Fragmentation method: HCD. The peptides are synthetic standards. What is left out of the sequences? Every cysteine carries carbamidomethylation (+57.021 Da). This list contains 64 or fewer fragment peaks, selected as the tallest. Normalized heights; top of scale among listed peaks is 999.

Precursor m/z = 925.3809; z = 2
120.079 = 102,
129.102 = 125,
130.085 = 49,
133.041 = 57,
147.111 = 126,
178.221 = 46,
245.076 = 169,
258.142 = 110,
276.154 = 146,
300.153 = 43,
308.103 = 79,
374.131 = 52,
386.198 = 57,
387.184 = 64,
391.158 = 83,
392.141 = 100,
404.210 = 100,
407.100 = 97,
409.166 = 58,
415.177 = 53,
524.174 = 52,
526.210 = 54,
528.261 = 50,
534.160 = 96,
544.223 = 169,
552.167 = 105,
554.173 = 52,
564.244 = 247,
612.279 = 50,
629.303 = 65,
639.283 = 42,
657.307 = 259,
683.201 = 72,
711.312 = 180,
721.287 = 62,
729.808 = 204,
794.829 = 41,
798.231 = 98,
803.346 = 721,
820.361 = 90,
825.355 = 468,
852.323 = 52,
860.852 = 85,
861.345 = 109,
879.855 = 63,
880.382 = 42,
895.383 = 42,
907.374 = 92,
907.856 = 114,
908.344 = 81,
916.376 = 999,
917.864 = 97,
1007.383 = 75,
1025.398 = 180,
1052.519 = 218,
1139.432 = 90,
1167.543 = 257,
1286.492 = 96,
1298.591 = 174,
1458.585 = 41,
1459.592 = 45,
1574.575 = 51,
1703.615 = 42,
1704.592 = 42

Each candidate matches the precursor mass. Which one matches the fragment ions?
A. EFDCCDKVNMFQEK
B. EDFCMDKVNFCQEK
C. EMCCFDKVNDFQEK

Option B, EDFCMDKVNFCQEK.

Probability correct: 99%
Matched peaks: 120.08: Imm-F; 129.10: y1-H2O; 130.09: y1-NH3; 133.04: Imm-C(cam); 147.11: y1; 245.08: b2; 258.14: y2-H2O; 276.15: y2; 308.10: internal FC; 374.13: b3-H2O; 386.20: y3-H2O; 387.18: y3-NH3; 392.14: b3; 404.21: y3; 534.16: b4-H2O; 552.17: b4; 554.17: internal DFCM; 564.24: y4; 683.20: b5; 711.31: y5; 721.29: y11-NH3^2; 729.81: y11^2; 794.83: y12-NH3^2; 798.23: b6; 803.35: y12^2; 825.36: y6; 852.32: b13^2; 860.85: y13^2; 908.34: b7-H2O; 916.38: precursor-H2O^2; 1007.38: b8-H2O; 1025.40: b8; 1052.52: y8; 1139.43: b9; 1167.54: y9; 1286.49: b10; 1298.59: y10; 1458.59: y11; 1459.59: y11 iso1; 1574.58: b12; 1703.62: b13